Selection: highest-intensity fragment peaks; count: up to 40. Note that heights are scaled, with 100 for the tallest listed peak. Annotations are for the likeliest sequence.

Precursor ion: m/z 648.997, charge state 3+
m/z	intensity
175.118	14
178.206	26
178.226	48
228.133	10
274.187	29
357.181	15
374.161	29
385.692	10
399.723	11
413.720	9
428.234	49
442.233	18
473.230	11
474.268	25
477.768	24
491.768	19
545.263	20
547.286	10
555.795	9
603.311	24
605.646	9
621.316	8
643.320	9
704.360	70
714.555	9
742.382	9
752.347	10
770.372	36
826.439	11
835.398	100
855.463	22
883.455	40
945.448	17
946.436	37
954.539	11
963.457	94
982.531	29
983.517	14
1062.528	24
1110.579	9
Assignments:
| m/z | ion |
|---|---|
| 175.118 | y1 |
| 228.133 | VQ internal |
| 274.187 | y2 |
| 374.161 | b3 |
| 385.692 | b6²⁺ |
| 442.233 | b7²⁺ |
| 473.230 | y8-H2O²⁺ |
| 474.268 | y4 |
| 491.768 | b8²⁺ |
| 547.286 | b9-NH3²⁺ |
| 555.795 | b9²⁺ |
| 603.311 | y5 |
| 621.316 | b10²⁺ |
| 643.320 | precursor-NH3³⁺ |
| 704.360 | y6 |
| 742.382 | a6 |
| 770.372 | b6 |
| 835.398 | y7 |
| 855.463 | y14-H2O²⁺ |
| 883.455 | b7 |
| 945.448 | y8-H2O |
| 946.436 | y8-NH3 |
| 963.457 | y8 |
| 982.531 | b8 |
| 1062.528 | y9 |
| 1110.579 | b9 |
Peptide matches:
1) GC(cam)RPGK(gg)IVQMTEAEVR (almost certain, 99%)
Backbone bonds with an ion: 10 of 15 | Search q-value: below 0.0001 | From protein: Serine/threonine-protein phosphatase PP1-beta catalytic subunit (PPP1CB, P62140) | Residues: 20-35 | Taxon: Homo sapiens | Observed mass: 1943.969 Da | Order not shown by the fragments: G1-R3, P4-K6, A13-E14

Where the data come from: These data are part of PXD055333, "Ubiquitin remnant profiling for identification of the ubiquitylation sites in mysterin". The sample was taken from Homo sapiens. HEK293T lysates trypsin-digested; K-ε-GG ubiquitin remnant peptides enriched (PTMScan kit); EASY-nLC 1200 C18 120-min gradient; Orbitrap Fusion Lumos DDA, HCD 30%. The sample: strain: HEK293T; material: cells; genotype: mysterin RZ finger mutant (H4509A) overexpression; extract: K-ε-GG ubiquitin remnant peptide enrichment. Digest: trypsin. Fragmentation: HCD; instrument: Orbitrap Fusion Lumos.